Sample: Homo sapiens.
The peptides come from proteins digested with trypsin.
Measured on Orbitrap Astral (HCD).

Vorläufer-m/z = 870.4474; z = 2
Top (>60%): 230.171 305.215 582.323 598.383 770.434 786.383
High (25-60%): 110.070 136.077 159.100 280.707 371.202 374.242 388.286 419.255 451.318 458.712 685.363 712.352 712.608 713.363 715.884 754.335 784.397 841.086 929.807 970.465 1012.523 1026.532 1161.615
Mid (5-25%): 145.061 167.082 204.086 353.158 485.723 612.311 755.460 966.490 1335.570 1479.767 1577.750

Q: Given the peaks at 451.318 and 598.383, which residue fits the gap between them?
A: The separation is 147.065, consistent with phenylalanine (F) at residue mass 147.068.

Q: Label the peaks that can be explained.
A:
ion	m/z
y1	451.318
y2	598.383
y4	770.434
b1	419.255
b2	582.323
b3	713.363
b4	784.397
b6	970.465
a3	685.363
immonium Y	136.077
tag ion	305.215

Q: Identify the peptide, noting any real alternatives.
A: [+304.2071]-NYMAADGDFK[+304.2071] (0.99)